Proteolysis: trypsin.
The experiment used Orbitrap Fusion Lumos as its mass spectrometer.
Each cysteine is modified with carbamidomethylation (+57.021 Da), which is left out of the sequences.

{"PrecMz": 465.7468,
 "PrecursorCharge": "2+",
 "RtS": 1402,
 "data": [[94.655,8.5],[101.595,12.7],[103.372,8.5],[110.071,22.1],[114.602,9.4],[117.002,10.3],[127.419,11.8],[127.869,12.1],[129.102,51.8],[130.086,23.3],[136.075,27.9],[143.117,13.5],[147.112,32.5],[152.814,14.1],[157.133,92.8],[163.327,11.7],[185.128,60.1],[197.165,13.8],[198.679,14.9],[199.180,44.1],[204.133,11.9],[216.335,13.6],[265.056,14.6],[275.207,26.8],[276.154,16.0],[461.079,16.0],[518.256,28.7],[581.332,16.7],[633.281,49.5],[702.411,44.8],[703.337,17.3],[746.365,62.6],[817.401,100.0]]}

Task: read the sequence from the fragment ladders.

The precursor appears at m/z 465.7468 with charge 2+; its neutral mass is 929.479 Da.

y series (read from the C-terminus; start 19.018, water plus a proton):
y1 147.112: +128.094 = K
y2 276.154: +129.042 = E
y4 518.256: +242.102 = a gap that could be N + Q
y5 633.281: +115.025 = D
y6 746.365: +113.084 = L/I
y7 817.401: +71.036 = A
Delta mass, final y ion to intact peptide (MH+): 113.09 = L/I

What the steps support is LALD<242.102>EK; they leave the rest open. Mass does not tell L from I, so L stands for either.

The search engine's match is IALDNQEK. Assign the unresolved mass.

- NQ: calculated 242.102, observed 242.102
Its calculated mass is 929.482 Da, and the precursor gives 929.479.

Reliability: 99%
Explained peaks: 129.102 is y1-H2O, 130.086 is y1-NH3, 147.112 is y1, 157.133 is a2, 185.128 is b2, 276.154 is y2, 518.256 is y4, 633.281 is y5, 746.365 is y6, 817.401 is y7